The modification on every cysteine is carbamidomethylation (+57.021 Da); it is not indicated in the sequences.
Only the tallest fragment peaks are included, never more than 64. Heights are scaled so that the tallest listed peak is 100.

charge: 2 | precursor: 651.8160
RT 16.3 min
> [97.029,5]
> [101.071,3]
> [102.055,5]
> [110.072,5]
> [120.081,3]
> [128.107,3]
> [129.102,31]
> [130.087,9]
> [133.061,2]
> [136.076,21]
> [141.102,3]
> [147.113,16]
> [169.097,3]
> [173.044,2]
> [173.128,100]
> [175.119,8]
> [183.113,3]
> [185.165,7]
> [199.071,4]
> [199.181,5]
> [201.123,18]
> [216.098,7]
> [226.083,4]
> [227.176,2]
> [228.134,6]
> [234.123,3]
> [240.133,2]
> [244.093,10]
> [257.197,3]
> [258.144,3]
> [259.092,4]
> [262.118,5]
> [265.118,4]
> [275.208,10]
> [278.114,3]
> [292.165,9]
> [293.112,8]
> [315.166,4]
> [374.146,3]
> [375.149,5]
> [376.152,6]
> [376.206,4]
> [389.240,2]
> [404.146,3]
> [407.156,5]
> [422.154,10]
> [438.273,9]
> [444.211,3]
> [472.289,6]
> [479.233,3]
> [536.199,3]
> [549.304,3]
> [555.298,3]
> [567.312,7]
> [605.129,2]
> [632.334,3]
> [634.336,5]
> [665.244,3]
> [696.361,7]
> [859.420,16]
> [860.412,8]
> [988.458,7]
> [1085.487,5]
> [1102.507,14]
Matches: {"SLNEYEEYKK": "very strong"}
PTMs: none
Chemical formula: C58H87N13O21
Calculated monoisotopic mass: 1301.6139 Da
Share of listed intensity explained: 74%
Backbone bonds with an ion: 8 of 9
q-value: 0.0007
Taxon: Plasmodium falciparum
Measured neutral mass: 1301.617 Da
Labelled peaks: 102.06 imm E, 129.10 y1-H2O, 130.09 y1-NH3, 136.08 imm Y, 147.11 y1, 173.13 a2, 183.11 b2-H2O, 201.12 b2, 216.10 int NE-CO, 226.08 int NE-H2O, 228.13 int LN, 244.09 int NE, 257.20 y2-H2O, 259.09 int EE, 265.12 int EY-CO, 275.21 y2, 292.17 int YK, 293.11 int EY, 315.17 b3, 404.15 int EYE-H2O, 407.16 int NEY, 422.15 int EYE, 438.27 y3, 444.21 b4, 536.20 int NEYE, 549.30 y4-H2O, 567.31 y4, 696.36 y5, 859.42 y6, 988.46 y7, 1085.49 y8-NH3, 1102.51 y8

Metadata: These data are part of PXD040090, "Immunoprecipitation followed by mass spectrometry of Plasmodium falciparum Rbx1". The biological source of the sample is Plasmodium falciparum 3D7. Recorded for this sample: treatment: Myc-Trap immunoprecipitation; extract: anti-Myc immunoprecipitate eluate. Proteolysis: trypsin. MS/MS on Q Exactive HF, fragmentation by HCD.